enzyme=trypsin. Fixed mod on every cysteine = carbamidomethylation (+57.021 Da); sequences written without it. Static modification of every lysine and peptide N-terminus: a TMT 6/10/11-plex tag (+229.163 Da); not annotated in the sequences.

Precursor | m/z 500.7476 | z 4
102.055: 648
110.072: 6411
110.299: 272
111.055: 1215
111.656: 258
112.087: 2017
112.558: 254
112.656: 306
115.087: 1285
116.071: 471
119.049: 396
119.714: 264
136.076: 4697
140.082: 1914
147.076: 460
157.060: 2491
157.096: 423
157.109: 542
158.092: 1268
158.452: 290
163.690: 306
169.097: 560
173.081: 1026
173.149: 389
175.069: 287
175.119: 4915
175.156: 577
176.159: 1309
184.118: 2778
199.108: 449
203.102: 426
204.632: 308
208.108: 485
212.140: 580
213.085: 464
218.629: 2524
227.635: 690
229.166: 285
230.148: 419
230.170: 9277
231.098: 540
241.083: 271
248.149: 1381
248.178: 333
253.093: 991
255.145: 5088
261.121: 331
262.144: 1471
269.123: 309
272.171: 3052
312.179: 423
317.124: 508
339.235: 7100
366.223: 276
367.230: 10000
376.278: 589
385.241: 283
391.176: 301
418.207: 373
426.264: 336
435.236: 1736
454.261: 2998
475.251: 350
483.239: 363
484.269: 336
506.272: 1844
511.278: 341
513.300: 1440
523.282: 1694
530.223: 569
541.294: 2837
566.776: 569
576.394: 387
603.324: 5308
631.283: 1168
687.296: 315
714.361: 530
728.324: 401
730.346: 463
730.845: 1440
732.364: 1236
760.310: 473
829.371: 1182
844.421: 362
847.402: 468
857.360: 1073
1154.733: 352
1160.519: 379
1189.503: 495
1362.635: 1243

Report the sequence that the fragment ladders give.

The precursor ion (m/z 500.7476, charge 4+) has a neutral mass of 1998.961 Da.

We read the y series from the C-terminus, starting from water plus a proton (19.018):
y1 175.119: +156.101 = R
y2 272.171: +97.052 = P
y3 435.236: +163.065 = Y
y4 506.272: +71.036 = A
y5 603.324: +97.052 = P
y6 732.364: +129.040 = E
y7 847.402: +115.038 = D
y ion 1362.635: +515.233 = a stretch that the mass alone does not identify
MH+ - last y ion: 637.33 = a stretch that the mass alone does not identify

Reading from the N-terminal end, the b series starts at a proton (1.007):
b1 367.230: +366.223 = H with the terminal +229.16
b2 454.261: +87.031 = S
b3 541.294: +87.033 = S

Joining the ladders at b 541.294 and y 1362.635: 97.05 = P

Sequence with mass gaps: HSSP<515.233>DEPAYPR.

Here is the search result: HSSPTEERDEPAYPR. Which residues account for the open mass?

Gap 515.233 -> TEER (515.234)
Peptide mass: 1998.960 Da (calculated).

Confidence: 99%
Fragment matches:
102.06 → imm(E)
110.07 → imm(H)
112.09 → imm(R-NH3)
136.08 → imm(Y)
147.08 → int. SS-CO
157.06 → int. SS-H2O
157.11 → y_1-H2O
158.09 → y_1-NH3
169.10 → int. PA
175.07 → int. SS
175.12 → y_1
184.12 → b_1++
199.11 → int. PT
203.10 → int. TE-CO
213.09 → int. TE-H2O
218.63 → b_2-H2O++
227.64 → b_2++
230.17 → cleaved tag
231.10 → int. TE
255.15 → y_2-NH3
261.12 → int. YP
262.14 → b_3-H2O++
272.17 → y_2
339.24 → a_1
367.23 → b_1
418.21 → y_3-NH3
426.26 → a_2
435.24 → y_3
454.26 → b_2
506.27 → y_4
513.30 → a_3
523.28 → b_3-H2O
530.22 → int. EERD
541.29 → b_3
566.78 → y_9++
603.32 → y_5
714.36 → y_6-H2O
728.32 → int. PTEERD
730.35 → y_12++
732.36 → y_6
847.40 → y_7
1362.64 → y_11